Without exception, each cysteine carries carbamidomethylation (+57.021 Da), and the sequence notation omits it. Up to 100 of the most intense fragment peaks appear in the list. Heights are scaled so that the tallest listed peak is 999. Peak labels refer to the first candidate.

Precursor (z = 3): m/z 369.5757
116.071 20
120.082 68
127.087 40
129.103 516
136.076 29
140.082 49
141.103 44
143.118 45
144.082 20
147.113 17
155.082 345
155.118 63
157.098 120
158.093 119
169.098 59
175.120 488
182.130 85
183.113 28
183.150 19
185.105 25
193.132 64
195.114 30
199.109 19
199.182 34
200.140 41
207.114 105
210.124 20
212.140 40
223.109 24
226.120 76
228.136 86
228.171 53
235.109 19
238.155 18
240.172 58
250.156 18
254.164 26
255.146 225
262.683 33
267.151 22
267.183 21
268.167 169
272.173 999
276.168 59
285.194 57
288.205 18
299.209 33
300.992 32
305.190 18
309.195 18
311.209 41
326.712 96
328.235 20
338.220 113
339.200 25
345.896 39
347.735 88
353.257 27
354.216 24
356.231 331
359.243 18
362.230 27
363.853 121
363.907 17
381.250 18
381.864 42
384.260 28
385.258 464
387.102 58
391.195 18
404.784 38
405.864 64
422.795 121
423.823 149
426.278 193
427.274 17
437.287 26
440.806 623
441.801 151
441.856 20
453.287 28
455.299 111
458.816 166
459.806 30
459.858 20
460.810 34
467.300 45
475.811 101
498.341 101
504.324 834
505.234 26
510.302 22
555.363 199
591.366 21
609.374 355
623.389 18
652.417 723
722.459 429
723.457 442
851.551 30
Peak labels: 175.120 y1 +R | 272.173 y2 +P | 385.258 y3 +I | 193.132 y3 2+ | 498.341 y4 +I | 555.363 y5 +G | 652.417 y6 +P | 326.712 y6 2+ | 723.457 y7 +A | 362.230 y7 2+ | 851.551 y8 +K | 426.278 y8 2+ | 475.811 y9 2+ +V | 504.324 y10 2+ +G | 157.098 b2 +VG | 384.260 b4 +VK | 455.299 b5 +A | 609.374 b7 +PG | 305.190 b7 2+ | 722.459 b8 +I | 158.093 y1-NH3 | 254.164 y2-H2O | 255.146 y2-NH3 | 467.300 y9-NH3 2+ | 238.155 b3-H2O | 437.287 b5-H2O | 268.167 b6-NH3 2+ | 591.366 b7-H2O | 129.103 a2 | 228.171 a3 | 127.087 internal PG-CO | 141.103 internal AP-CO | 155.082 internal PG | 169.098 internal AP | 200.140 internal KA | 226.120 internal APG | 285.194 internal GVK | 299.209 internal VKA | 354.216 internal KAPG | 356.231 internal GVKA | 381.250 internal PGII
Rank 1: VGVKAPGIIPR (confident)
Chemical formula: C51H91N15O12 | Calculated monoisotopic mass: 1105.6972 Da | Matched intensity: 71% | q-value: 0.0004 | Order not shown by the fragments: none

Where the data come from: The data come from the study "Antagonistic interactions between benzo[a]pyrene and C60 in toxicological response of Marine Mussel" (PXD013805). The analysed material came from Mytilus galloprovincialis. The sample: material: digestive gland. Proteins were digested with trypsin. Spectra were acquired on LTQ Orbitrap Velos.